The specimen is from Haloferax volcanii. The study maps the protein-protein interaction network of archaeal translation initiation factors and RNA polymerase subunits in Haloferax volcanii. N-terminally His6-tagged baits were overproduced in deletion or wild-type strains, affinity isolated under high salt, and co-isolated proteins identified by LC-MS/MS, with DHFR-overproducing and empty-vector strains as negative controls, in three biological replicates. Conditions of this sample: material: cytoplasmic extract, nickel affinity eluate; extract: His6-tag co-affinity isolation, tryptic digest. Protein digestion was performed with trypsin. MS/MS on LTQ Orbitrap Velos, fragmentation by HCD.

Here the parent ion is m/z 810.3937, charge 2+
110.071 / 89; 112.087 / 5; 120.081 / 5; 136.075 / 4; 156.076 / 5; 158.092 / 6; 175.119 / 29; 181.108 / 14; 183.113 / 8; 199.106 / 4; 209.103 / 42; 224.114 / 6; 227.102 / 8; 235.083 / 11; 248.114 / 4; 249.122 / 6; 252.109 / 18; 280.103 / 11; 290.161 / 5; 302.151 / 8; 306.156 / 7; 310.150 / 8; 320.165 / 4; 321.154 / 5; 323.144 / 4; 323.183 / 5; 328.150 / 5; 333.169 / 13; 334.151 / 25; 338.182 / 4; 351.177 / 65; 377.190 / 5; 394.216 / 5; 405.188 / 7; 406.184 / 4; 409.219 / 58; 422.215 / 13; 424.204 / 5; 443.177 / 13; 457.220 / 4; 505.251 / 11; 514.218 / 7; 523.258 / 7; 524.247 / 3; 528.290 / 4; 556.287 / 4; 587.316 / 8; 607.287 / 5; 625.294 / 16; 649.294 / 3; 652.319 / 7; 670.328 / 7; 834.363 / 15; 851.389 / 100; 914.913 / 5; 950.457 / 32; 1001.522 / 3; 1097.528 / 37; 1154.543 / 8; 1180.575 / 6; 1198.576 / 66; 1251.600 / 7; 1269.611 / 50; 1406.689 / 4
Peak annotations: 175.119: y1+, 338.182: y2+, 409.219: y3+, 524.247: y4+, 625.294: y5+, 851.389: y7+, 950.457: y8+, 1097.528: y9+, 1198.576: y10+, 1269.611: y11+, 351.177: b3+, 422.215: b4+, 523.258: b5+, 670.328: b6+, 158.092: y1-NH3+, 321.154: y2-NH3+, 607.287: y5-H2O+, 834.363: y7-NH3+, 1251.600: y11-H2O+, 333.169: b3-H2O+, 334.151: b3-NH3+, 405.188: b4-NH3+, 505.251: b5-H2O+, 652.319: b6-H2O+, 323.183: a3+, 394.216: a4+, 181.108: int. HA-CO, 199.106: int. PE-CO, 209.103: int. HA, 224.114: int. NH-CO, 227.102: int. PE, 249.122: int. TF, 252.109: int. NH, 310.150: int. HAT, 323.144: int. NHA, 328.150: int. PET, 443.177: int. PETD, 457.220: int. HATF, 514.218: int. PETDA, 110.071: imm H, 112.087: imm R-NH3, 120.081: imm F, 136.075: imm Y
Assignment: VNHATFVPETDAYR, 99%
Calculated monoisotopic mass: 1618.7740 Da; Precursor error: -0.7 ppm; Explained intensity: 87%; Cleavages seen: 10 of 13; Organism: Haloferax volcanii